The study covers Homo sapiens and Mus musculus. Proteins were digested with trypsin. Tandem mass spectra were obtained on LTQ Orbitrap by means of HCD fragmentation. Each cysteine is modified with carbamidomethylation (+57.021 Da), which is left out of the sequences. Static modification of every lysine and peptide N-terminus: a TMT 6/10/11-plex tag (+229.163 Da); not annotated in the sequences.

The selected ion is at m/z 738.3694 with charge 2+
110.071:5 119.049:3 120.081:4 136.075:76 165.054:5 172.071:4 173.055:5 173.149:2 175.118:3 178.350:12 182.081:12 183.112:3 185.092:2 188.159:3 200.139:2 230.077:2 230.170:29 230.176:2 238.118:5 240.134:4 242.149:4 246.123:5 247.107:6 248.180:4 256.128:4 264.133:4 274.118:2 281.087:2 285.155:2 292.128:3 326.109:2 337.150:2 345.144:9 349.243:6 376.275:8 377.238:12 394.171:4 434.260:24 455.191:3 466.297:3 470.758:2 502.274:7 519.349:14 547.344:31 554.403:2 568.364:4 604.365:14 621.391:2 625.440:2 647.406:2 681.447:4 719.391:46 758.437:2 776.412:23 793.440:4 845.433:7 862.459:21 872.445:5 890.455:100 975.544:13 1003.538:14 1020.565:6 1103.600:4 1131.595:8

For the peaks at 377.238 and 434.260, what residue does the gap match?
It works out to 57.022, which fits glycine (G) (residue mass 57.021).

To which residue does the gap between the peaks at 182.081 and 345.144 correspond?
The spacing comes out at 163.063. That corresponds to tyrosine (Y), residue mass 163.063.

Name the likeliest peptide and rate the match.
FGIGDGNLQYY (99%)

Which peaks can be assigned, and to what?
120.081 immonium F, 136.075 immonium Y, 172.071 internal GN, 173.055 internal GD, 182.081 y1+, 230.077 internal GDG, 230.170 intact tag, 242.149 internal LQ, 264.133 internal QY-CO, 285.155 internal GNL, 292.128 internal QY, 345.144 y2+, 349.243 a1+, 377.238 b1+, 434.260 b2+, 455.191 y3-H2O+, 519.349 a3+, 547.344 b3+, 604.365 b4+, 719.391 b5+, 776.412 b6+, 862.459 a7+, 872.445 b7-H2O+, 890.455 b7+, 975.544 a8+, 1003.538 b8+, 1103.600 a9+, 1131.595 b9+

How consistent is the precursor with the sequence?
The error is -3.6 ppm, given a calculated m/z of 738.3720.

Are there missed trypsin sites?
No site was missed.